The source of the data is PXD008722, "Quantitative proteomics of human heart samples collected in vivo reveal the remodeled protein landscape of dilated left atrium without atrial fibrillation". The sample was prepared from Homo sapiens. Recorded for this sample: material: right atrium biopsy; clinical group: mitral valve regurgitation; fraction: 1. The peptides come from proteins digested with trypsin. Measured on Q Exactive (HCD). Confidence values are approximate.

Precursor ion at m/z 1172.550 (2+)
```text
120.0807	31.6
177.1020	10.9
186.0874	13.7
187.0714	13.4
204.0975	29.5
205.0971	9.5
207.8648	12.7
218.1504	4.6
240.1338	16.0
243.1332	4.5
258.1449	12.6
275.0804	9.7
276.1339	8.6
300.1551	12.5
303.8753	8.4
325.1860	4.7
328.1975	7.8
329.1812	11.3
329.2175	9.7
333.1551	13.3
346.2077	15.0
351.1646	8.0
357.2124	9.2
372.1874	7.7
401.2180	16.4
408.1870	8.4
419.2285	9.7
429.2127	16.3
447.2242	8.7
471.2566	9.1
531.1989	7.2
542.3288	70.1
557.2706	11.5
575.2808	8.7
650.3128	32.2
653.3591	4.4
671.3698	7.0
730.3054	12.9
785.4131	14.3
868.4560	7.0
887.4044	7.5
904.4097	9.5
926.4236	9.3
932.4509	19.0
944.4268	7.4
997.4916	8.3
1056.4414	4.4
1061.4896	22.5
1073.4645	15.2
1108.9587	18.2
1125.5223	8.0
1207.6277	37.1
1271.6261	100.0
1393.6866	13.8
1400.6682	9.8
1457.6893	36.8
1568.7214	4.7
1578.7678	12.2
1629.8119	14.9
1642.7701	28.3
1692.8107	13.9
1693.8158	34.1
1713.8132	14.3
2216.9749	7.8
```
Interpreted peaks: y2 +AK 218.1504, y3 +Q 346.2077, y5 +PV 542.3288, y6 +E 671.3698, y7 +N 785.4131, y8 +M[Oxidation] 932.4509, y9 +E 1061.4896, y11 +PI 1271.6261, y12 +E 1400.6682, y13 +G 1457.6893, y15 +GQ 1642.7701, y16 +A 1713.8132, b3 +VSA 258.1449, b4 +V 357.2124, b5 +N 471.2566, b9 887.4044, b10 +G 944.4268, b11 +E 1073.4645, y3-H2O 328.1975, y3-NH3 329.1812, y6-H2O 653.3591, y8-CH4SO 868.4560, y9-CH4SO 997.4916, y11-CH4SO 1207.6277, y13-CH4SO 1393.6866, y14-NH3 1568.7214, y15-CH4SO 1578.7678, b3-H2O 240.1338, b11-NH3 1056.4414, a4 329.2175, internal-GQ 186.0874, internal-GE 187.0714, internal-IE 243.1332, internal-NC[Carbamidomethyl] 275.0804, internal-PVQ 325.1860, internal-SAVN 372.1874, internal-PIEM[Oxidation]NE 730.3054
Proposed peptide: VSAVNC[Carbamidomethyl]AGQGEPIEM[Oxidation]NEPVQAK
How sure: confident, 99%
Chemical formula: C96H158N28O36S2
Monoisotopic mass: 2343.0835 Da
Intensity explained: 61%
Backbone bonds with an ion: 15 of 21
Protein match: Titin (TTN, Q8WZ42)
Position in protein: 28169-28190
Taxon: Homo sapiens
Observed mass: 2343.085 Da